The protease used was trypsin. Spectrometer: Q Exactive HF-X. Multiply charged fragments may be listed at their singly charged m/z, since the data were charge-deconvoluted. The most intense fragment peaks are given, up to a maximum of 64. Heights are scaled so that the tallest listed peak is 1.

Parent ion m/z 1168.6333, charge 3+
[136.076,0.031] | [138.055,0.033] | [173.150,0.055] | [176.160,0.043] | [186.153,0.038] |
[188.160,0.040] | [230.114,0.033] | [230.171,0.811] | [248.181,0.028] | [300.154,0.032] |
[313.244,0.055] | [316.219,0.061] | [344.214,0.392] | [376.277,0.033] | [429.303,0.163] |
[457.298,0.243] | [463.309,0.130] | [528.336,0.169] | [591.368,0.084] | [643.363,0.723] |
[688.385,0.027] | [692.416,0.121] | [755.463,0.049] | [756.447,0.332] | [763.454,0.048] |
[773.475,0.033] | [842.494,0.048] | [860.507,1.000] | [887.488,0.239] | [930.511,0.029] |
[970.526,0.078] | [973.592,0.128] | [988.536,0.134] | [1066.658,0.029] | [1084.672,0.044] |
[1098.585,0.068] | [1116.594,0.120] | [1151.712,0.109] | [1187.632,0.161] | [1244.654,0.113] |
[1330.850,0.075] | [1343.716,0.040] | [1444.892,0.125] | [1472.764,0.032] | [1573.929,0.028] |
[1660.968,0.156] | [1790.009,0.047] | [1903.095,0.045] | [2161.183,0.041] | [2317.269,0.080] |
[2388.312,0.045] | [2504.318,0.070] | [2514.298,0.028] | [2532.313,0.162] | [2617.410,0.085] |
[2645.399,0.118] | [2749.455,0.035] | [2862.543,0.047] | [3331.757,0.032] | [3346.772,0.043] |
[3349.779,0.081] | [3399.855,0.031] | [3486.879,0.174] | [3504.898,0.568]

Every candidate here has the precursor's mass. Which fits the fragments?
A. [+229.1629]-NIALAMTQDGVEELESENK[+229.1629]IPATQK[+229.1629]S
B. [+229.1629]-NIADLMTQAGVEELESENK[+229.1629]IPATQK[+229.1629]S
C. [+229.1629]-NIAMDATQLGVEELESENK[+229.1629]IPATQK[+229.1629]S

It's B: [+229.1629]-NIADLMTQAGVEELESENK[+229.1629]IPATQK[+229.1629]S. Matched b and y fragment ions: 21 for A, 28 for B and 21 for C.

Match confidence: 99%
Fragment annotation: 230.114 (internal TQ); 230.171 (whole tag); 300.154 (internal IAD); 316.219 (a1); 344.214 (b1); 429.303 (a2); 457.298 (b2); 463.309 (y2); 528.336 (b3); 591.368 (y3); 643.363 (b4); 688.385 (internal SENK[+229.1629]); 692.416 (y4); 755.463 (internal PATQK[+229.1629]); 756.447 (b5); 763.454 (y5); 842.494 (y6-H2O); 860.507 (y6); 887.488 (b6); 970.526 (b7-H2O); 973.592 (y7); 988.536 (b7); 1098.585 (b8-H2O); 1116.594 (b8); 1187.632 (b9); 1244.654 (b10); 1330.850 (y8); 1343.716 (b11); 1444.892 (y9); 1472.764 (b12); 1573.929 (y10); 1660.968 (y11); 1790.009 (y12); 1903.095 (y13); 2161.183 (y15); 2317.269 (y17); 2388.312 (y18); 2514.298 (b19-NH3); 2617.410 (y20)